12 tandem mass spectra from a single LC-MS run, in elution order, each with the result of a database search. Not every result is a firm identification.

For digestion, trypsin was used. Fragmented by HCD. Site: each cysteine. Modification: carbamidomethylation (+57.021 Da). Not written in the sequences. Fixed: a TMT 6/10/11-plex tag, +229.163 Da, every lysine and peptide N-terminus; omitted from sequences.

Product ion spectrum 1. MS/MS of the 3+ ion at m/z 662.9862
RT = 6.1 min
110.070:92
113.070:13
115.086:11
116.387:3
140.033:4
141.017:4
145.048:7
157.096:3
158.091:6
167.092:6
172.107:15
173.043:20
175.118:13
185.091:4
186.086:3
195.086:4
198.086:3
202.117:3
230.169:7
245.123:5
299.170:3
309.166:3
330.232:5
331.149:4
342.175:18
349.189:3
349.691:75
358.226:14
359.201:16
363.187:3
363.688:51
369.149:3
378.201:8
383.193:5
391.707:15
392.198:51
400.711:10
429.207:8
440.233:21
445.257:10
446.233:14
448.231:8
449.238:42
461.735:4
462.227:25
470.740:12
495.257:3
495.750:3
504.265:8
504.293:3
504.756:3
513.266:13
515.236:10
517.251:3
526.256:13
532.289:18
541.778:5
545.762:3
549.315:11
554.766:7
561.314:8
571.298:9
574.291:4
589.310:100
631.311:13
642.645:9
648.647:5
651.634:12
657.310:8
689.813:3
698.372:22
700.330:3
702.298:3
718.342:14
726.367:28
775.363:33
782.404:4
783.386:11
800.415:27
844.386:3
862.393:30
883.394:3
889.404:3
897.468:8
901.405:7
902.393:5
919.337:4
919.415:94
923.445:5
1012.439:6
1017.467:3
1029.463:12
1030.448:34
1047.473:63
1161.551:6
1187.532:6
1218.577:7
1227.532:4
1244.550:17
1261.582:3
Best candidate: QSSGHGR(+0.98)QGSGSGQSPSR
Confidence in the match: probable
Cleavages seen: 16 of 17 | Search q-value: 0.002
Explained peaks:
  175.118 y1 +R
  359.201 y3 +PS
  446.233 y4 +S
  574.291 y5 +Q
  631.311 y6 +G
  718.342 y7 +S
  775.363 y8 +G
  862.393 y9 +S
  919.415 y10 +G
  1047.473 y11 +Q
  1261.582 y13 +GR(+0.98)
  358.226 b1 +Q
  445.257 b2 +S
  532.289 b3 +S
  589.310 b4 +G
  726.367 b5 +H
  363.688 b5²⁺
  783.386 b6 +G
  392.198 b6²⁺
  470.740 b7²⁺ +R(+0.98)
  158.091 y1-NH3
  245.123 y2-NH3
  342.175 y3-NH3
  429.207 y4-NH3
  700.330 y7-H2O
  844.386 y9-H2O
  901.405 y10-H2O
  902.393 y10-NH3
  1029.463 y11-H2O
  1030.448 y11-NH3
  515.236 y11-H2O²⁺
  1187.532 y12-NH3
  1244.550 y13-NH3
  571.298 b4-H2O
  383.193 b6-H2O²⁺
  923.445 b7-NH3
  461.735 b7-H2O²⁺
  462.227 b7-NH3²⁺
  526.256 b8-NH3²⁺
  554.766 b9-NH3²⁺
  330.232 a1
  504.293 a3
  561.314 a4
  698.372 a5
  657.310 precursor-NH3³⁺
  157.096 internal-SP-CO
  167.092 internal-GH-CO
  185.091 internal-SP
  186.086 internal-QG
  195.086 internal-GH
  369.149 internal-SSGH
  110.070 imm H
  230.169 whole tag

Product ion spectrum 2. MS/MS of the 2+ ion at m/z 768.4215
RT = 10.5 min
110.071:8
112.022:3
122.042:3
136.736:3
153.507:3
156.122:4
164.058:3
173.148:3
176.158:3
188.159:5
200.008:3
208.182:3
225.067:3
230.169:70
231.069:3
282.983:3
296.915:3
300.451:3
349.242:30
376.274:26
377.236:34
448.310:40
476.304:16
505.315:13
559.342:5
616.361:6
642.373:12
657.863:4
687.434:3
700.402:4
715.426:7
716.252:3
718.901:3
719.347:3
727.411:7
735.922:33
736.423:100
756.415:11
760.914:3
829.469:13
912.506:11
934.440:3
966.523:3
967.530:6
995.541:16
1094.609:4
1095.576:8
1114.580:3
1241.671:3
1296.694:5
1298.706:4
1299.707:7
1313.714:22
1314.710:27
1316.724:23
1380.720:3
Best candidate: FVM(+15.99)GVNHEK at M+1
Confidence in the match: secure
Cleavages seen: 7 of 8 | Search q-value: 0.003
Explained peaks:
  376.274 y1 +K
  505.315 y2 +E
  642.373 y3 +H
  756.415 y4 +N
  912.506 y6 +GV
  377.236 b1 +F
  476.304 b2 +V
  995.541 y7-CH4SO
  1094.609 y8-CH4SO
  559.342 b3-CH4SO
  616.361 b4-CH4SO
  715.426 b5-CH4SO
  829.469 b6-CH4SO
  966.523 b7-CH4SO
  1095.576 b8-CH4SO
  349.242 a1
  448.310 a2
  735.922 precursor-CH4SO²⁺
  110.071 imm H
  230.169 whole tag
  736.423 precursor-CH4SO²⁺ iso1
  967.530 b7-CH4SO iso1

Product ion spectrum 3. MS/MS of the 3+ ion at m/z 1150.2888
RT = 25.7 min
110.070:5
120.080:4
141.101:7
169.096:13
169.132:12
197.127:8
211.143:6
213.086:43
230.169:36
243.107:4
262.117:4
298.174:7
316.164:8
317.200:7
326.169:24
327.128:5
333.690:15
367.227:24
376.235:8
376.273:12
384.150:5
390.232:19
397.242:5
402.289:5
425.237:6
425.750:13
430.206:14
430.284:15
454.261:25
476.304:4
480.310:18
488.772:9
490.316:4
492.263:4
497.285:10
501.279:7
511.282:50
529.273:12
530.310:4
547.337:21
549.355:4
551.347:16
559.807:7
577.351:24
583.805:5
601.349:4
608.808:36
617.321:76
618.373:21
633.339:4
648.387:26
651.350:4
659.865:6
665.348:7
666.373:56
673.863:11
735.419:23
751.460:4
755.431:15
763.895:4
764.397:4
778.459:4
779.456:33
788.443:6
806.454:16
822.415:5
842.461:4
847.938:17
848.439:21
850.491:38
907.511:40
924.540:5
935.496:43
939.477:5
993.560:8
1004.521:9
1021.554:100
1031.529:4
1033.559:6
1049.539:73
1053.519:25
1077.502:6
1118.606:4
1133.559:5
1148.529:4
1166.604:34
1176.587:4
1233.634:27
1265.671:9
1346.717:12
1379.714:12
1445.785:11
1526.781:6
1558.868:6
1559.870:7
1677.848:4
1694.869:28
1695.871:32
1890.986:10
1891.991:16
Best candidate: HIADLAGNPDLVLPVPAFNVIN(-17.03)GGSHAGNK
Confidence in the match: uncertain
Explained peaks:
  376.273 y1 +K
  490.316 y2 +N
  547.337 y3 +G
  618.373 y4 +A
  755.431 y5 +H
  842.461 y6 +S
  1053.519 y9 +N(-17.03)GG
  1166.604 y10 +I
  583.805 y10²⁺
  1265.671 y11 +V
  633.339 y11²⁺
  1379.714 y12 +N
  1526.781 y13 +F
  763.895 y13²⁺
  1694.869 y15 +PA
  847.938 y15²⁺
  1890.986 y17 +PV
  367.227 b1 +H
  480.310 b2 +I
  551.347 b3 +A
  666.373 b4 +D
  333.690 b4²⁺
  779.456 b5 +L
  390.232 b5²⁺
  850.491 b6 +A
  425.750 b6²⁺
  907.511 b7 +G
  454.261 b7²⁺
  1021.554 b8 +N
  511.282 b8²⁺
  1118.606 b9 +P
  559.807 b9²⁺
  1233.634 b10 +D
  617.321 b10²⁺
  1346.717 b11 +L
  673.863 b11²⁺
  1445.785 b12 +V
  1558.868 b13 +L
  530.310 y3-NH3
  601.349 y4-NH3
  939.477 y8-NH3
  1677.848 y15-NH3
  1004.521 b8-NH3
  608.808 b10-NH3²⁺
  665.348 b11-NH3²⁺
  751.460 a5
  993.560 a8
  141.101 internal-PA-CO
  169.096 internal-PA
  169.132 internal-PV-CO
  197.127 internal-PV
  211.143 internal-LP
  213.086 internal-PD
  243.107 internal-AGN
  262.117 internal-FN
  316.164 internal-PAF
  326.169 internal-PDL
  327.128 internal-NPD
  384.150 internal-GNPD
  425.237 internal-PDLV
  430.206 internal-PAFN
  529.273 internal-PAFNV
  110.070 imm H
  120.080 imm F
  230.169 whole tag
  764.397 y13²⁺ iso1
  848.439 y15²⁺ iso1
  1559.870 b13 iso1
  1695.871 y15 iso1
  1891.991 y17 iso1

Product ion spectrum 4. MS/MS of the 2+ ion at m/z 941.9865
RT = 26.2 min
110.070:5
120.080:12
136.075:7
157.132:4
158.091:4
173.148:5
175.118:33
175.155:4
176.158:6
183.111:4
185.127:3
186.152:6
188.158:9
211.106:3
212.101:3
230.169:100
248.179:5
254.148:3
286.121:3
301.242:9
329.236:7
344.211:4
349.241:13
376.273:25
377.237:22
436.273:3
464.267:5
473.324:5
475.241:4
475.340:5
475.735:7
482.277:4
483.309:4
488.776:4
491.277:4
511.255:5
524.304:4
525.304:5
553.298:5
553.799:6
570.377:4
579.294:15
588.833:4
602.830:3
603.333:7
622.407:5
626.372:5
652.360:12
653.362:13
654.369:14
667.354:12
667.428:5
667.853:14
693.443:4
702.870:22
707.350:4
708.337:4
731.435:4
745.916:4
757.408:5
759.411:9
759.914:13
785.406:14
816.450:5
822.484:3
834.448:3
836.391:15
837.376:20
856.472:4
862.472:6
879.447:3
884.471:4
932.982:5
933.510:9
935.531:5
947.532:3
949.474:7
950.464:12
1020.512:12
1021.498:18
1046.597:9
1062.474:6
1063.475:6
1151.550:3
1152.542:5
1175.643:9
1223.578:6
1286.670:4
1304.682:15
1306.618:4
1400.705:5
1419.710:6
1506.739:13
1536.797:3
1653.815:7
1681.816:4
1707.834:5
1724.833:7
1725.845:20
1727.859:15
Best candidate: FSN(+0.98)EEIAMATVTALR
Confidence in the match: secure
Cleavages seen: 10 of 14 | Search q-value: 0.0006
Explained peaks:
  175.118 y1 +R
  731.435 y7
  862.472 y8 +M
  933.510 y9 +A
  1046.597 y10 +I
  1175.643 y11 +E
  1304.682 y12 +E
  1419.710 y13 +N(+0.98)
  1506.739 y14 +S
  377.237 b1 +F
  464.267 b2 +S
  579.294 b3 +N(+0.98)
  708.337 b4 +E
  837.376 b5 +E
  950.464 b6 +I
  1021.498 b7 +A
  1152.542 b8 +M
  1223.578 b9 +A
  158.091 y1-NH3
  1286.670 y12-H2O
  1306.618 b10-H2O
  349.241 a1
  436.273 a2
  932.982 precursor-H2O²⁺
  120.080 imm F
  230.169 whole tag

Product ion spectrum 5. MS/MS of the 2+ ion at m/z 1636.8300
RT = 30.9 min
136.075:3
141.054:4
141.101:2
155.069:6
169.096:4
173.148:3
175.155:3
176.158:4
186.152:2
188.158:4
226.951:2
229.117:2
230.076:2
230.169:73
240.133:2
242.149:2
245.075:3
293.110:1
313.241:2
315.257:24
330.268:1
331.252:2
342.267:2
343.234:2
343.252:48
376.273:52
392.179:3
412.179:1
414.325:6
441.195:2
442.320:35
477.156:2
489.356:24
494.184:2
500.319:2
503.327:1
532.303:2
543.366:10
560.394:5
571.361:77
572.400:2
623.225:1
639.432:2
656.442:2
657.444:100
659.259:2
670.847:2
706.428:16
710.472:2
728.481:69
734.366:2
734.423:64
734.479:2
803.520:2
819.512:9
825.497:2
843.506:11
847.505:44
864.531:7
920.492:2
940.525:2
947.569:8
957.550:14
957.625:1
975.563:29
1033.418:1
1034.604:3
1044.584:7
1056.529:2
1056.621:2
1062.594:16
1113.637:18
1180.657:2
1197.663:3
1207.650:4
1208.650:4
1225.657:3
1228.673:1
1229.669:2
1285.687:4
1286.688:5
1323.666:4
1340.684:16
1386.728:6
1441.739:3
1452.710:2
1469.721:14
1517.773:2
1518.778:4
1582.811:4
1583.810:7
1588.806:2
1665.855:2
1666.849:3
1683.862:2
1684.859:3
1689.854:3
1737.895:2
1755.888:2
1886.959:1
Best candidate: IVEYLQSYDEITAMTGDGVNDAPALK at M+1
Confidence in the match: secure
Cleavages seen: 25 of 25 | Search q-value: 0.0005
Explained peaks:
  376.273 y1 +K
  489.356 y2 +L
  560.394 y3 +A
  657.444 y4 +P
  728.481 y5 +A
  843.506 y6 +D
  957.550 y7 +N
  1056.621 y8 +V
  1113.637 y9 +G
  1228.673 y10 +D
  1285.687 y11 +G
  1386.728 y12 +T
  1517.773 y13 +M
  1588.806 y14 +A
  1689.854 y15 +T
  343.252 b1 +I
  442.320 b2 +V
  571.361 b3 +E
  734.423 b4 +Y
  847.505 b5 +L
  975.563 b6 +Q
  1062.594 b7 +S
  1225.657 b8 +Y
  1340.684 b9 +D
  1469.721 b10 +E
  1582.811 b11 +I
  1683.862 b12 +T
  639.432 y4-H2O
  825.497 y6-H2O
  940.525 y7-NH3
  1044.584 b7-H2O
  1207.650 b8-H2O
  1323.666 b9-NH3
  1452.710 b10-NH3
  1665.855 b12-H2O
  315.257 a1
  414.325 a2
  543.366 a3
  706.428 a4
  819.512 a5
  947.569 a6
  1034.604 a7
  1197.663 a8
  1441.739 a10
  141.101 internal-AP-CO
  169.096 internal-AP
  229.117 internal-VE
  230.076 internal-ND
  240.133 internal-APA
  242.149 internal-LQ
  245.075 internal-DE
  293.110 internal-EY
  392.179 internal-VEY
  494.184 internal-QSYD
  136.075 imm Y
  230.169 whole tag
  1208.650 b8-H2O iso1
  1229.669 y10 iso1
  1286.688 y11 iso1
  1518.778 y13 iso1
  1583.810 b11 iso1
  1666.849 b12-H2O iso1
  1684.859 b12 iso1

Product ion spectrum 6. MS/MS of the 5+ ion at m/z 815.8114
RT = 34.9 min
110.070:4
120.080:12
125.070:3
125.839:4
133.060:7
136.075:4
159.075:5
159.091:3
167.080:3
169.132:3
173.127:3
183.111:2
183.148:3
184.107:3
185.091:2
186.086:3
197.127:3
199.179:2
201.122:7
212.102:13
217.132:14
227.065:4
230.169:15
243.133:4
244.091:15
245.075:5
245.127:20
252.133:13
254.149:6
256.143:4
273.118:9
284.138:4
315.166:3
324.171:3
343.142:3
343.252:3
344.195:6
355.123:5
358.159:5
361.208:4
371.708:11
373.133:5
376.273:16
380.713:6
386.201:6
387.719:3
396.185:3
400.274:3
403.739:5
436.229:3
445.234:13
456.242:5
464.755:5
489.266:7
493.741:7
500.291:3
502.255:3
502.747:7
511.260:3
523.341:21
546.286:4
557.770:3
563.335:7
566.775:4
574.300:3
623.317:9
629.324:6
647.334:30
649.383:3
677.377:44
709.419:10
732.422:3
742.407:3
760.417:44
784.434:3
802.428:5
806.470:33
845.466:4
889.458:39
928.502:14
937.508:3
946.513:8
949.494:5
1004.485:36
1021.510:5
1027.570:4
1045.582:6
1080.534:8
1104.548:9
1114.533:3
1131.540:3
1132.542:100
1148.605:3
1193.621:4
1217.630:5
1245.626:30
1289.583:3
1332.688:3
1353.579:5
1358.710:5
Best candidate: IGYNPATVPFVPISGWHGDNM(+15.99)LEPSPNMPWFK at M+2
Confidence in the match: uncertain
Also possible: IGYNPATVP(+15.99)FVPISGWHGDNMLEPSPNMPWFK at M+2 (outside chance); IGYNPATVPFVP(+15.99)ISGWHGDNMLEPSPNMPWFK at M+2 (outside chance); IGYNPATVPFVPISGW(+15.99)HGDNMLEPSPNMPWFK at M+2 (outside chance)
Explained peaks, taking the likeliest candidate:
  376.273 y1 +K
  523.341 y2 +F
  709.419 y3 +W
  806.470 y4 +P
  403.739 y4²⁺
  937.508 y5 +M
  1148.605 y7 +PN
  1332.688 y9 +PS
  343.252 b1 +I
  400.274 b2 +G
  563.335 b3 +Y
  677.377 b4 +N
  845.466 b6 +PA
  946.513 b7 +T
  1045.582 b8 +V
  1217.630 y8-H2O
  928.502 b7-H2O
  1027.570 b8-H2O
  649.383 a4
  343.142 internal-PNM
  344.195 internal-VPF
  396.185 internal-PSPN
  110.070 imm H
  120.080 imm F
  136.075 imm Y
  159.091 imm W
  230.169 whole tag

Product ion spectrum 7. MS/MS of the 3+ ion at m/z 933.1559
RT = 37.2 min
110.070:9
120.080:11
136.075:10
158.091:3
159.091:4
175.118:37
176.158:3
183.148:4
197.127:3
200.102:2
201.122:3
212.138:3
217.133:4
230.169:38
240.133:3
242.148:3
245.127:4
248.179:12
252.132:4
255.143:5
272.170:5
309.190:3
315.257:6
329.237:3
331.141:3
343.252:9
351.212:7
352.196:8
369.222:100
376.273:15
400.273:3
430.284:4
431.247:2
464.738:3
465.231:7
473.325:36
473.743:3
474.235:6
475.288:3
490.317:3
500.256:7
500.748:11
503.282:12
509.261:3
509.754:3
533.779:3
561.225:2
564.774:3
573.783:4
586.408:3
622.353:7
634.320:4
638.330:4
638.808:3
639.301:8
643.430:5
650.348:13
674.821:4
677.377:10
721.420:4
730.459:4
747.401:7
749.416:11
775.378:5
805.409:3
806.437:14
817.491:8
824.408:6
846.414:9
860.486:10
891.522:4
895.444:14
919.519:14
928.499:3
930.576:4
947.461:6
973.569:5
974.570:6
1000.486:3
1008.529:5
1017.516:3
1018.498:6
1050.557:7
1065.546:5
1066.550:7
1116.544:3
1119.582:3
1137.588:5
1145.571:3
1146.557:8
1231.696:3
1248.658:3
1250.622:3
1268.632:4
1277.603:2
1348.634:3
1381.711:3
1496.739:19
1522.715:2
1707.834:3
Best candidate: VAMQ(+0.98)DATAQMAMLQFISSGLPK
Confidence in the match: probable
Cleavages seen: 16 of 21 | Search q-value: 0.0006
Explained peaks:
  376.273 y1 +K
  473.325 y2 +P
  586.408 y3 +L
  643.430 y4 +G
  730.459 y5 +S
  817.491 y6 +S
  930.576 y7 +I
  329.237 b1 +V
  400.273 b2 +A
  775.378 b5 +MQ(+0.98)D
  846.414 b6 +A
  947.461 b7 +T
  1018.498 b8 +A
  1146.557 b9 +Q
  1277.603 b10 +M
  1348.634 b11 +A
  1000.486 b8-H2O
  120.080 imm F
  230.169 whole tag

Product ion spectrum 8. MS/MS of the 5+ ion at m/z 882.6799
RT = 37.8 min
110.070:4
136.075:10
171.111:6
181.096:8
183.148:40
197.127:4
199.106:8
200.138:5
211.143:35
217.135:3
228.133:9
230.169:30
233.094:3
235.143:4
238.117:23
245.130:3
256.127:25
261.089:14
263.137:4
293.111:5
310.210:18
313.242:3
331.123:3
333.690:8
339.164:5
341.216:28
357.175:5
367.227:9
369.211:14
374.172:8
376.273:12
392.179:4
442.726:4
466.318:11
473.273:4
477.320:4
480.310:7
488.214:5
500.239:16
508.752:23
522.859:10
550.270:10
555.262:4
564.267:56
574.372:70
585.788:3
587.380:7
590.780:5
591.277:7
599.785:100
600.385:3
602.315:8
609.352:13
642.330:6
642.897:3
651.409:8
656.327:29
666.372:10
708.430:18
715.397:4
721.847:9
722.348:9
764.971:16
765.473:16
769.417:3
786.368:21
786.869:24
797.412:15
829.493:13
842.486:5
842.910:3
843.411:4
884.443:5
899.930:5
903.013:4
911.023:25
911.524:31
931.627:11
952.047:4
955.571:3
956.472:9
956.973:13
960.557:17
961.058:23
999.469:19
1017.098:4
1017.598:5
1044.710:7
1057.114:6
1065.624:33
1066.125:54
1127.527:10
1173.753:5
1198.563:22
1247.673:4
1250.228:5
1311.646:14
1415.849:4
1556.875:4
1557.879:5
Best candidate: HLEGMSDQAIMELNLPTGIPIVYELNQELKPTK
Confidence in the match: secure
Cleavages seen: 29 of 32 | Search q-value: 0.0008
Explained peaks:
  376.273 y1 +K
  477.320 y2 +T
  574.372 y3 +P
  931.627 y4 +K
  466.318 y4²⁺
  1044.710 y5 +L
  522.859 y5²⁺
  1173.753 y6 +E
  587.380 y6²⁺
  651.409 y7²⁺ +Q
  1415.849 y8 +N
  708.430 y8²⁺
  764.971 y9²⁺ +L
  829.493 y10²⁺ +E
  911.023 y11²⁺ +Y
  960.557 y12²⁺ +V
  1017.098 y13²⁺ +I
  1065.624 y14²⁺ +P
  367.227 b1 +H
  480.310 b2 +L
  609.352 b3 +E
  666.372 b4 +G
  333.690 b4²⁺
  797.412 b5 +M
  884.443 b6 +S
  442.726 b6²⁺
  999.469 b7 +D
  500.239 b7²⁺
  1127.527 b8 +Q
  564.267 b8²⁺
  1198.563 b9 +A
  599.785 b9²⁺
  1311.646 b10 +I
  656.327 b10²⁺
  721.847 b11²⁺ +M
  786.368 b12²⁺ +E
  842.910 b13²⁺ +L
  899.930 b14²⁺ +N
  956.472 b15²⁺ +L
  642.897 y7-NH3²⁺
  952.047 y12-NH3²⁺
  1057.114 y14-NH3²⁺
  555.262 b8-H2O²⁺
  590.780 b9-H2O²⁺
  591.277 b9-NH3²⁺
  769.417 a5
  171.111 internal-GI
  181.096 internal-PT-H2O
  183.148 internal-LP-CO
  199.106 internal-PT
  200.138 internal-LN-CO
  211.143 internal-LP
  217.135 internal-IM-CO
  228.133 internal-LN
  233.094 internal-ME-CO
  235.143 internal-VY-CO
  238.117 internal-PTG-H2O
  245.130 internal-IM
  256.127 internal-PTG
  261.089 internal-ME
  263.137 internal-VY
  293.111 internal-YE
  310.210 internal-PIV
  331.123 internal-SDQ
  339.164 internal-ELN-H2O
  341.216 internal-LNL
  357.175 internal-ELN
  369.211 internal-LPTG
  374.172 internal-IME
  392.179 internal-VYE
  473.273 internal-PIVY
  488.214 internal-MELN
  600.385 internal-ELK
  602.315 internal-PIVYE
  715.397 internal-PIVYEL
  110.070 imm H
  136.075 imm Y
  230.169 whole tag
  722.348 b11²⁺ iso1
  765.473 y9²⁺ iso1
  786.869 b12²⁺ iso1
  843.411 b13²⁺ iso1
  911.524 y11²⁺ iso1
  956.973 b15²⁺ iso1
  961.058 y12²⁺ iso1
  1017.598 y13²⁺ iso1
  1066.125 y14²⁺ iso1

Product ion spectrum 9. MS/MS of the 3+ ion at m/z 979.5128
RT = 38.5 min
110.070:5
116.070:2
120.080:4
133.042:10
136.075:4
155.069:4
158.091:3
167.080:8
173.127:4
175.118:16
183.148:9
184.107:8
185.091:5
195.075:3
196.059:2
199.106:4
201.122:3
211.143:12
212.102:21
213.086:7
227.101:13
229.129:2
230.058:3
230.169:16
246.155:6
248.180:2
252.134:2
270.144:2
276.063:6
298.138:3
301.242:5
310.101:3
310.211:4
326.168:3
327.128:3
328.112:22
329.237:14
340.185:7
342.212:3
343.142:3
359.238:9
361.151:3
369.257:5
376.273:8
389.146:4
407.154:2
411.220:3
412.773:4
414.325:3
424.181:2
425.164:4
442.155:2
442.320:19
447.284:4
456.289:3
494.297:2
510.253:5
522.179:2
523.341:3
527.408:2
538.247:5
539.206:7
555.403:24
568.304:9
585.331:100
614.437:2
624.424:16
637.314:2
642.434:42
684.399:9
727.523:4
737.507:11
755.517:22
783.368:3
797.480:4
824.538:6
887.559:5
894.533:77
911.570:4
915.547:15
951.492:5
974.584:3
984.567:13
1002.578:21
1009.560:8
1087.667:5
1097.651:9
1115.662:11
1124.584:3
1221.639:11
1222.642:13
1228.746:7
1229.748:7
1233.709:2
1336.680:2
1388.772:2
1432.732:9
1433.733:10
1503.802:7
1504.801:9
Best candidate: VLLSICSLLCDPNPDDPLVPEIAR at M+1
Confidence in the match: probable
Cleavages seen: 21 of 23
Explained peaks:
  175.118 y1 +R
  246.155 y2 +A
  359.238 y3 +I
  585.331 y5 +PE
  684.399 y6 +V
  797.480 y7 +L
  894.533 y8 +P
  1009.560 y9 +D
  1124.584 y10 +D
  1221.639 y11 +P
  1432.732 y13 +PN
  329.237 b1 +V
  442.320 b2 +L
  555.403 b3 +L
  642.434 b4 +S
  755.517 b5 +I
  915.547 b6 +C
  1002.578 b7 +S
  1115.662 b8 +L
  1228.746 b9 +L
  1388.772 b10 +C
  1503.802 b11 +D
  158.091 y1-NH3
  229.129 y2-NH3
  342.212 y3-NH3
  568.304 y5-NH3
  624.424 b4-H2O
  737.507 b5-H2O
  984.567 b7-H2O
  1097.651 b8-H2O
  301.242 a1
  414.325 a2
  527.408 a3
  614.437 a4
  727.523 a5
  974.584 a7
  1087.667 a8
  173.127 internal-LS-CO
  183.148 internal-PL-CO
  184.107 internal-PN-CO
  185.091 internal-DP-CO
  199.106 internal-PE-CO
  201.122 internal-LS
  211.143 internal-PL
  212.102 internal-PN
  213.086 internal-DP
  227.101 internal-PE
  276.063 internal-CD
  310.211 internal-PLV
  326.168 internal-DPL
  327.128 internal-DPN
  328.112 internal-PDD
  340.185 internal-PEI
  343.142 internal-SIC-H2O
  361.151 internal-SIC
  389.146 internal-LCD
  411.220 internal-PEIA
  424.181 internal-DPNP
  425.164 internal-PDDP
  442.155 internal-NPDD
  538.247 internal-PDDPL
  539.206 internal-PNPDD
  637.314 internal-PDDPLV
  133.042 imm C(cam)
  230.169 whole tag
  1222.642 y11 iso1
  1229.748 b9 iso1
  1433.733 y13 iso1
  1504.801 b11 iso1

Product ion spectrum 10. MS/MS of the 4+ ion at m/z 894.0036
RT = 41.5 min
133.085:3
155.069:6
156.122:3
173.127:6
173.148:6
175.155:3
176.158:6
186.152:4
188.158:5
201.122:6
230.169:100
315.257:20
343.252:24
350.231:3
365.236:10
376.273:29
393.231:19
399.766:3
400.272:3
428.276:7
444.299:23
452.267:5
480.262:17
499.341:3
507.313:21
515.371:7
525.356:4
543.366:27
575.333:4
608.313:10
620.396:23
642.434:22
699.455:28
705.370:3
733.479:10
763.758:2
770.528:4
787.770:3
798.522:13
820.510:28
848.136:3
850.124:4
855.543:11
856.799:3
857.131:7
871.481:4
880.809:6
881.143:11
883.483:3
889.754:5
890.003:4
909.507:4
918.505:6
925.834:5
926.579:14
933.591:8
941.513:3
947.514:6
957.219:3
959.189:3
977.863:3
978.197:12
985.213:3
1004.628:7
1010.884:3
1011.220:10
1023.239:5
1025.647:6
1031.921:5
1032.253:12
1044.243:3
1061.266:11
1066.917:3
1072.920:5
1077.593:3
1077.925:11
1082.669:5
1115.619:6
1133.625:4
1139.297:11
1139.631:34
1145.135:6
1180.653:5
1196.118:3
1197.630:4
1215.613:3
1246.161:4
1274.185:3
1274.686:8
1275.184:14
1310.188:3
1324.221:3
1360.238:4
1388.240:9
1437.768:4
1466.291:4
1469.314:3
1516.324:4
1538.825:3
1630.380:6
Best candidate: ITVVGVGQVGM(+15.99)ACAISILGKSLADELALVDV
Confidence in the match: probable
Cleavages seen: 8 of 30 | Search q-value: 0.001 | Termini: one end was not made by the enzyme
Explained peaks:
  1246.161 y22²⁺
  1388.240 y25²⁺ +GQV
  1437.768 y26²⁺ +V
  1466.291 y27²⁺ +G
  343.252 b1 +I
  444.299 b2 +T
  543.366 b3 +V
  642.434 b4 +V
  699.455 b5 +G
  798.522 b6 +V
  855.543 b7 +G
  1082.669 b9 +QV
  525.356 b3-H2O
  315.257 a1
  515.371 a3
  770.528 a6
  230.169 whole tag

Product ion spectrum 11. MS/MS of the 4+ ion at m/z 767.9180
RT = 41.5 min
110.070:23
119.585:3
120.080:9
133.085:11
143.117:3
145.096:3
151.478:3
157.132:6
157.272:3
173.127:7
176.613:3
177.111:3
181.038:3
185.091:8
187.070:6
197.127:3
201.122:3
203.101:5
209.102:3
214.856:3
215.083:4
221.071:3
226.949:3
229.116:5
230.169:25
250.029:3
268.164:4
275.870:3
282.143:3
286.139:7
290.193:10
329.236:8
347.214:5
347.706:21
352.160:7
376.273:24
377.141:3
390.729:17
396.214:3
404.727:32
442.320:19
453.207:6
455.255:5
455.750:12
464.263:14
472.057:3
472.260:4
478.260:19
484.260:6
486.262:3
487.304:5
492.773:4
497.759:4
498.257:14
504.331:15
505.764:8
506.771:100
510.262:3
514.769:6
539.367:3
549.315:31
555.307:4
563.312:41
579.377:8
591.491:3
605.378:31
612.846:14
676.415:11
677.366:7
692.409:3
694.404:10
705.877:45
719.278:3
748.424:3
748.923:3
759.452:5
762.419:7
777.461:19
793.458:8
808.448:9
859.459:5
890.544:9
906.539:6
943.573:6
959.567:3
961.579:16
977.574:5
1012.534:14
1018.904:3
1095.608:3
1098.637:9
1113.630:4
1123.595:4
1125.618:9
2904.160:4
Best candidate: VIHEN(+0.98)FGIVEGLMTTVHAITATQK
Confidence in the match: probable
Cleavages seen: 11 of 23
Explained peaks:
  376.273 y1 +K
  504.331 y2 +Q
  605.378 y3 +T
  676.415 y4 +A
  777.461 y5 +T
  890.544 y6 +I
  961.579 y7 +A
  1098.637 y8 +H
  329.236 b1 +V
  442.320 b2 +I
  579.377 b3 +H
  290.193 b3²⁺
  487.304 y2-NH3
  759.452 y5-H2O
  943.573 y7-H2O
  1123.595 b8-NH3
  286.139 internal-VEG
  110.070 imm H
  120.080 imm F
  230.169 whole tag

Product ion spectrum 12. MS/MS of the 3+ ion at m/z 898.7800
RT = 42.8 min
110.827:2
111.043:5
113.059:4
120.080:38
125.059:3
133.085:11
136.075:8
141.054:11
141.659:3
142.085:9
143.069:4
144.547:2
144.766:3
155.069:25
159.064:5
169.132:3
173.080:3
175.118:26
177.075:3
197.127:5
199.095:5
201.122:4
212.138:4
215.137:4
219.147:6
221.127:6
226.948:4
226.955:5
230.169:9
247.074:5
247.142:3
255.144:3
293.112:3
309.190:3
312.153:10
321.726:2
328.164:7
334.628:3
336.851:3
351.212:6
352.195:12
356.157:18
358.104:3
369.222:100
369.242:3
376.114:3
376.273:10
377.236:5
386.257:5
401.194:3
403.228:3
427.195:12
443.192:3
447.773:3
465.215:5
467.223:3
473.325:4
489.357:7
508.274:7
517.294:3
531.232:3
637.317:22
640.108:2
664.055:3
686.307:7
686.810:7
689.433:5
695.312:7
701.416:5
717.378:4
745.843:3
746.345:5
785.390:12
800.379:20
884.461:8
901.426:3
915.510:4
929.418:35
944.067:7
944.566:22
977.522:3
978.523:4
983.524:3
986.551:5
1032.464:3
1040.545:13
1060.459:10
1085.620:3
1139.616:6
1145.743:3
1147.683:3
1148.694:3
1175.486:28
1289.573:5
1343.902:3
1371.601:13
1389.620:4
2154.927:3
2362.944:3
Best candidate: FMEYEM(+15.99)DLTFVGVVGMLDPPR at M+3
Confidence in the match: probable
Cleavages seen: 12 of 20
Explained peaks:
  175.118 y1 +R
  369.222 y3 +PP
  785.390 y7
  884.461 y8 +V
  983.524 y9 +V
  1040.545 y10 +G
  1139.616 y11 +V
  377.236 b1 +F
  508.274 b2 +M
  637.317 b3 +E
  800.379 b4 +Y
  929.418 b5 +E
  255.144 y2-NH3
  351.212 y3-H2O
  352.195 y3-NH3
  467.223 y4-NH3
  901.426 a5
  197.127 internal-LT-H2O
  215.137 internal-LT
  219.147 internal-FV-CO
  247.142 internal-FV
  293.112 internal-EY
  403.228 internal-FVGV
  120.080 imm F
  136.075 imm Y
  230.169 whole tag